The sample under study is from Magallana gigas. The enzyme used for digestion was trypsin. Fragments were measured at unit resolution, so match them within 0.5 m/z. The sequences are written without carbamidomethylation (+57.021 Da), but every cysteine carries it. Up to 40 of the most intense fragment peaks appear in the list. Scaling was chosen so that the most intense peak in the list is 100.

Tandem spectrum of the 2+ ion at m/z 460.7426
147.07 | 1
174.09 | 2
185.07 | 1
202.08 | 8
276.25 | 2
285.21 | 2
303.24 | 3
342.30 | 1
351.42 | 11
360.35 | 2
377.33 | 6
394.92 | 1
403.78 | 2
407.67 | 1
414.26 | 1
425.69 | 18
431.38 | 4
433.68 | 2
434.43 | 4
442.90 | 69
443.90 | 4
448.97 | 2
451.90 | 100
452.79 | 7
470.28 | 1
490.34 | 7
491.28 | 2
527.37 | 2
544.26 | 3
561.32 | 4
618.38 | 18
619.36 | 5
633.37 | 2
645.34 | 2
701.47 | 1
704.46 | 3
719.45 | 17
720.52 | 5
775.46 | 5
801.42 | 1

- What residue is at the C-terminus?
  Arginine (R)

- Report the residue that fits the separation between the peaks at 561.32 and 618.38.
  The spacing of 57.06 matches glycine (G), whose residue mass is 57.02.

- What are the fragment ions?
  b2	202.08
y2	276.25
b3-H2O	285.21
b3	303.24
y7-H2O²⁺	351.42
y3	377.33
b5	431.38
precursor-H2O²⁺	451.90
y4	490.34
y4 iso1	491.28
y5	561.32
y6	618.38
y6 iso1	619.36
y7	719.45
y7 iso1	720.52

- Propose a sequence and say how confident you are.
  1. NSTGALTTR (99%)

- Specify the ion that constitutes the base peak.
  m/z 451.90 is precursor-H2O²⁺: the whole peptide after loss of water.

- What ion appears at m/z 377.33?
  m/z: 377.33 | Ion: y3 | Description: the last 3 residues (TTR), charge 1+